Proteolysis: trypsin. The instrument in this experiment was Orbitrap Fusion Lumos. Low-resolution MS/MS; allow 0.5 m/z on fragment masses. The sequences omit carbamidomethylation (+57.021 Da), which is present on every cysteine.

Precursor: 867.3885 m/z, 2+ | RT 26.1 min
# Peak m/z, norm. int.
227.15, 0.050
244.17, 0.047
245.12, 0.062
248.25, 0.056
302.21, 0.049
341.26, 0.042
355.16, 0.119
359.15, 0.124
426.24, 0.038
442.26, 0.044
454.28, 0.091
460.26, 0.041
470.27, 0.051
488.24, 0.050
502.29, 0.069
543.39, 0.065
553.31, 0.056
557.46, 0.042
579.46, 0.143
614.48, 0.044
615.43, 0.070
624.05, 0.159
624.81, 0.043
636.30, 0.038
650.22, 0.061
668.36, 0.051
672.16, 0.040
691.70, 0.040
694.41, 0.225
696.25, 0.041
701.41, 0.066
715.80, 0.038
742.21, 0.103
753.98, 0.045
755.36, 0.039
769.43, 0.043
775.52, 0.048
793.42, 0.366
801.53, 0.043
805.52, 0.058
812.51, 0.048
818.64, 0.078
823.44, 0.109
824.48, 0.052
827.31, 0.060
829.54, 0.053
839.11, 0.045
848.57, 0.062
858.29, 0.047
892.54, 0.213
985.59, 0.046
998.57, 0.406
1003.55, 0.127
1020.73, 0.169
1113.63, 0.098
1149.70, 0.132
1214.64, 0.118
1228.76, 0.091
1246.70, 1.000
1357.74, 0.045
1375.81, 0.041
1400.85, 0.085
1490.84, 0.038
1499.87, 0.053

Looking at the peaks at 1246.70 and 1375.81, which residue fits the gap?
The separation is 129.11, consistent with glutamate (E) at residue mass 129.04.

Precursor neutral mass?
1732.762 Da, found by subtracting 1.00728 from the m/z and multiplying the difference by 2.

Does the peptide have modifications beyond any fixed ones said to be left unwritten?
No, none to report.

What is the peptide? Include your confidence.
GGEDEPEQVVDTTETK
Assignment confidence: high

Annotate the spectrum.
248.25 [y(2) +TK], 579.46 [y(5) +TTE], 694.41 [y(6) +D], 793.42 [y(7) +V], 892.54 [y(8) +V], 1020.73 [y(9) +Q], 1149.70 [y(10) +E], 1246.70 [y(11) +P], 624.05 [y(11)^2], 1375.81 [y(12) +E], 1490.84 [y(13) +D], 839.11 [y(15)^2 +GE], 244.17 [b(3) +GGE], 359.15 [b(4) +D], 488.24 [b(5) +E], 775.52 [y(7)-H2O], 1003.55 [y(9)-NH3], 1228.76 [y(11)-H2O], 227.15 [b(3)-NH3], 341.26 [b(4)-H2O], 470.27 [b(5)-H2O], 696.25 [b(7)-H2O]

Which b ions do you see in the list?
b3, b4 and b5.

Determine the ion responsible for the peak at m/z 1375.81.
It is y(12) at m/z 1375.81: the last 12 residues (EPEQVVDTTETK), charge 1+.

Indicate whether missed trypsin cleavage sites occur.
The peptide contains none.